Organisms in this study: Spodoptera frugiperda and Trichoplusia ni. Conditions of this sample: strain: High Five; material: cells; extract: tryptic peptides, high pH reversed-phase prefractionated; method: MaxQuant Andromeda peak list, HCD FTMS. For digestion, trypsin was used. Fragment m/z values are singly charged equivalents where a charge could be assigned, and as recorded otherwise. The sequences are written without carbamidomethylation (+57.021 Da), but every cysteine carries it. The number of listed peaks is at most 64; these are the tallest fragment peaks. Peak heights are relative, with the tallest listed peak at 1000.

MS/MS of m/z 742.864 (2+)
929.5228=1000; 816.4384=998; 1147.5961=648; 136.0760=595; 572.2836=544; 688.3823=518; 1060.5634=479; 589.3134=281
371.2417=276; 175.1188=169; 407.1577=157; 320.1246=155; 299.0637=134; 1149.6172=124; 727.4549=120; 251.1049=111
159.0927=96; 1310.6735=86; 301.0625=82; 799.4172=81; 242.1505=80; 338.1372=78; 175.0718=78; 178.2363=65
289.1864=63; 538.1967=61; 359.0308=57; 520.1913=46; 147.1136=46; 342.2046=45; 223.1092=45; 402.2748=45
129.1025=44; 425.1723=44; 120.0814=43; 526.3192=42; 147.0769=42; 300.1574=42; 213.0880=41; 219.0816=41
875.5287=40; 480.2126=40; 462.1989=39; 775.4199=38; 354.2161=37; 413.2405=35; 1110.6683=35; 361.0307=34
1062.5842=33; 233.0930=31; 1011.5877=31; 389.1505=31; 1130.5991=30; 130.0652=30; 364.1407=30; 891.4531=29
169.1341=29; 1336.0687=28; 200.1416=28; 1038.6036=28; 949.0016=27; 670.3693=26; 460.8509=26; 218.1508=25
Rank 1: SSYSMLQVW(+31.99)PVR
P(correct): 90%
Close rivals: none in contention
PTMs: dioxidation on W9
Chemical formula: C66H101N17O20S
Intensity explained: 80%
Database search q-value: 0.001
From protein: H(+)-transporting two-sector ATPase (LOC113496116, A0A7E5VRS4)
Residues the ladder does not order: P10-V11
Assigned peaks:
ion	m/z
y1	175.1188
y3	371.2417
y4	589.3134
y5	688.3823
y6	816.4384
y7	929.5228
y8	1060.5634
y9	1147.5961
y10	1310.6735
b2	175.0718
b3	338.1372
b4	425.1723
y3-NH3	354.2161
y4-NH3	572.2836
y6-NH3	799.4172
b3-H2O	320.1246
b4-H2O	407.1577
b5-H2O	538.1967
a2	147.0769
SM internal	219.0816
SY-CO internal	223.1092
SY-H2O internal	233.0930
LQ internal	242.1505
SY internal	251.1049
immonium Y	136.0760
immonium W	159.0927